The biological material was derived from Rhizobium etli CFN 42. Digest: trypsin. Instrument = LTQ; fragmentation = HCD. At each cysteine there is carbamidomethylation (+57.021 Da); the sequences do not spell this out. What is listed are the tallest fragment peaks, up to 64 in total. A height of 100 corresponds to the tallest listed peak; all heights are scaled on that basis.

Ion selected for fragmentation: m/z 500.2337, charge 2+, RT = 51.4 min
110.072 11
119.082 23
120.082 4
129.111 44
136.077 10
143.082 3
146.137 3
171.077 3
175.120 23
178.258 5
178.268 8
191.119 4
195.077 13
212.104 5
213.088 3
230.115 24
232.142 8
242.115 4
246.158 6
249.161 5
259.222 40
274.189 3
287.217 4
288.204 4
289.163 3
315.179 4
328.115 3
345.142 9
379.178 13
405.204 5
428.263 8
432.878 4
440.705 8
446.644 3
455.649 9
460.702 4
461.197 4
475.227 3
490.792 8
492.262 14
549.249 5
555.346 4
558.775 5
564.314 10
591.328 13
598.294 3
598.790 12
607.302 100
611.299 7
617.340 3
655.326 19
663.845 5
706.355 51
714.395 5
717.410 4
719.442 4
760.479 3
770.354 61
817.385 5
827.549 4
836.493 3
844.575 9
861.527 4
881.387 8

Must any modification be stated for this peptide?
Yes, it carries oxidation on M6.

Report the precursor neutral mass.
The expression (m/z − 1.00728) × 2 evaluates to 998.453 Da.

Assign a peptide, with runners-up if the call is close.
1. TQDYIM(ox)GR (0.99)

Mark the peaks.
136.077 (immonium Y); 175.120 (y1); 212.104 (b2-H2O); 213.088 (b2-NH3); 230.115 (b2); 232.142 (y2); 315.179 (y3-CH4SO); 328.115 (b3-NH3); 345.142 (b3); 379.178 (y3); 428.263 (y4-CH4SO); 440.705 (y7-H2O^2); 492.262 (y4); 591.328 (y5-CH4SO); 655.326 (y5); 706.355 (y6-CH4SO); 770.354 (y6); 881.387 (y7-NH3)

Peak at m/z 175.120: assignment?
The peak at m/z 175.120 is the ion y1, which here means the last residue (R), charge 1+.

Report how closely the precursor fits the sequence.
The theoretical value, m/z 500.2318, yields a relative error of +3.7 ppm.

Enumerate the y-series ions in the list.
y1, y2, y3, y4, y5 and y6.